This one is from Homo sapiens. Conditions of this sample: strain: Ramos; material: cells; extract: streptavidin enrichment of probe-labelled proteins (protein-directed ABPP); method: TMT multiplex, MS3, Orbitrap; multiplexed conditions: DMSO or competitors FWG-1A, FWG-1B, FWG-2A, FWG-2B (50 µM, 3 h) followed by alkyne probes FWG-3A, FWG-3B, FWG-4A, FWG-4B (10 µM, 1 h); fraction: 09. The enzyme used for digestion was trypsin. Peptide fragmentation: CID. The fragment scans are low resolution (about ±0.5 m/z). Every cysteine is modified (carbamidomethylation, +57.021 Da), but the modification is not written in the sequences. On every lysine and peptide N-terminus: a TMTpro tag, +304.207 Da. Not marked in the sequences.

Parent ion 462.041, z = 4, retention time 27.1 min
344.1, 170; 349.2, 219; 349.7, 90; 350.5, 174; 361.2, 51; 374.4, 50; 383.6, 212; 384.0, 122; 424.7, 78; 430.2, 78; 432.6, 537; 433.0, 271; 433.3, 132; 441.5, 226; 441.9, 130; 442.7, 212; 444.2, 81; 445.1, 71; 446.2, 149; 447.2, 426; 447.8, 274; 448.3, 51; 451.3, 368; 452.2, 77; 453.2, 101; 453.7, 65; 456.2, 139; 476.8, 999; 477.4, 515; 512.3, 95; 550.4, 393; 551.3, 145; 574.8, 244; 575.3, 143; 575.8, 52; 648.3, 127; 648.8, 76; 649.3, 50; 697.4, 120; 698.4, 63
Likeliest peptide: SQKPVM[Oxidation]VK - almost certain, 99%
Mods: oxidation on M6
Chemical formula: C64[13C]21H148N14[15N]6O21S
Theoretical neutral mass: 1844.1375 Da
From protein: Large ribosomal subunit protein eL28 (RPL28, P46779)
Location: 120-127
Species: Homo sapiens
Observed mass: 1844.135 Da
Stretches of unproven order: S1-K3, P4-V5
Labelled peaks: 451.3 = y1 | 550.4 = y2 | 697.4 = y3 | 447.2 = y5^2 | 476.8 = b3^2 | 574.8 = b5^2 | 648.3 = b6^2 | 433.3 = y1-H2O | 452.2 = y1+i | 551.3 = y2+i | 698.4 = y3+i